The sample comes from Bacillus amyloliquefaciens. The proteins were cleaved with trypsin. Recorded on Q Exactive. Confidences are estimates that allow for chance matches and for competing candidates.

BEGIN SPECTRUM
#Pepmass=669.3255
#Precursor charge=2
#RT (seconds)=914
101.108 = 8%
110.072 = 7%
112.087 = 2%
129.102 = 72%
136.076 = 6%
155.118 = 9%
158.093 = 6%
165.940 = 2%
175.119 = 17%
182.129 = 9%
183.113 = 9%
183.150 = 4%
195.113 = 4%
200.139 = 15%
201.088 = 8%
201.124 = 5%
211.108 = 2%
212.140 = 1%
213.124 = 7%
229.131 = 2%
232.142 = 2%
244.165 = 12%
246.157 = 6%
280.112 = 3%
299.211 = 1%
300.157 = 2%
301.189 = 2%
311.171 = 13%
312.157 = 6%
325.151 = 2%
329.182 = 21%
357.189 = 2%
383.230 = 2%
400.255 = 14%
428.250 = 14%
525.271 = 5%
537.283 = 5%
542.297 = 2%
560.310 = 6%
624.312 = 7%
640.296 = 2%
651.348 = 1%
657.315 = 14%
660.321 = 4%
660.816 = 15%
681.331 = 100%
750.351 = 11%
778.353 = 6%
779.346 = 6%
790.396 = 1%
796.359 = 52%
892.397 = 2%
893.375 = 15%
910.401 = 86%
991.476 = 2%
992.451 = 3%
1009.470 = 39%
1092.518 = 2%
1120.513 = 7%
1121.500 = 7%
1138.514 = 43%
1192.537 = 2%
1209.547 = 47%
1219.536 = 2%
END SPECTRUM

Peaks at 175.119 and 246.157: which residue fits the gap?
Gap of 71.038 observed, consistent with residue mass 71.037 for alanine (A).

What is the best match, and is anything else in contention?
KAEVNN(+0.98)GSYQAR (99%)

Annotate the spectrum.
101.108  a1
112.087  immonium R-NH3
136.076  immonium Y
158.093  y1-NH3
175.119  y1
182.129  b2-H2O
183.113  b2-NH3
200.139  b2
201.088  int AE
229.131  y2-NH3
246.157  y2
300.157  int AEV
301.189  a3
311.171  b3-H2O
312.157  b3-NH3
329.182  b3
357.189  y3-NH3
400.255  a4
428.250  b4
525.271  b5-NH3
537.283  y4
542.297  b5
624.312  y5
640.296  b6-NH3
657.315  b6
660.321  prec-H2O++
660.816  prec-NH3++
681.331  y6
778.353  y7-H2O
796.359  y7
892.397  y8-H2O
893.375  y8-NH3
910.401  y8
992.451  y9-NH3
1009.470  y9
1138.514  y10
1209.547  y11

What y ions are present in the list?
y1, y2, y4, y5, y6, y7, y8, y9, y10 and y11.

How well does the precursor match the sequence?
The m/z should be 669.3258 in theory, so the error is -0.5 ppm.

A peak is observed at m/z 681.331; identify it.
At m/z 681.331 the ion is y6, which denotes the last 6 residues (GSYQAR), charge 1+.

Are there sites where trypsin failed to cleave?
Count: 1. Location: after K1.